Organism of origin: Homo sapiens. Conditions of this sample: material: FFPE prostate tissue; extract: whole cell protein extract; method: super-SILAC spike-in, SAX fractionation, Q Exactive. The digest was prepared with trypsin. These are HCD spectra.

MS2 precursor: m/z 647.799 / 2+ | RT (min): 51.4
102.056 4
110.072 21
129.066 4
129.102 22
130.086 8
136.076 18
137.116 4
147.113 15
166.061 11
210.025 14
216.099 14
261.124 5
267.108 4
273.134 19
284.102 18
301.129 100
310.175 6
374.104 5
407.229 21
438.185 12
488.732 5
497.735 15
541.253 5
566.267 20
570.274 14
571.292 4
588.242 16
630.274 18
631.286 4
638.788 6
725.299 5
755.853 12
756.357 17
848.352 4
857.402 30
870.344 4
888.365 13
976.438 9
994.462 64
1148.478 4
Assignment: YHHTGEYPYK
Match probability: 99%
Modifications: none
Bond coverage: 8 of 9
Ions assigned: {"301.13": "b2", "994.46": "y8", "857.40": "y7", "129.10": "y1-H2O", "407.23": "y3", "110.07": "immonium H", "566.27": "y9++", "273.13": "a2", "136.08": "immonium Y", "756.36": "y6", "147.11": "y1", "497.74": "y8++", "888.37": "b7", "438.19": "b3", "130.09": "y1-NH3", "310.18": "y2", "638.79": "precursor-H2O++", "488.73": "y8-H2O++", "725.30": "b6", "261.12": "int(YP)", "102.06": "immonium E", "1148.48": "b9"}